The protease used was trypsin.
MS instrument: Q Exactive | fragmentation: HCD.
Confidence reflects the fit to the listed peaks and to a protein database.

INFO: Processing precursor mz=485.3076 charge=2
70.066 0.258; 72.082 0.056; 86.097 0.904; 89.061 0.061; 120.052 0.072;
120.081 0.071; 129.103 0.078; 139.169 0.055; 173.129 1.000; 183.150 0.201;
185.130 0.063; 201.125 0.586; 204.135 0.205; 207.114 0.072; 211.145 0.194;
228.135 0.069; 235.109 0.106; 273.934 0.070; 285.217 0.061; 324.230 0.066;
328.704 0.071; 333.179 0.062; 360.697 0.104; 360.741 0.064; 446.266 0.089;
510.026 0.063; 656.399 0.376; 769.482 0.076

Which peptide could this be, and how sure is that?
1. SILPLLEGK (99%)

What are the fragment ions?
imm P 70.066 | imm L/I 86.097 | y_1-H2O 129.103 | a_2 173.129 | LP-CO internal 183.150 | b_2 201.125 | y_2 204.135 | LP internal 211.145 | ILP internal 324.230 | y_6++ 328.704 | y_3 333.179 | y_4 446.266 | y_6 656.399 | y_7 769.482

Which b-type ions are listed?
b2.

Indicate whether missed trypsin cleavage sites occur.
Missed sites: 0.

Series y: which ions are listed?
y2, y3, y4, y6 and y7.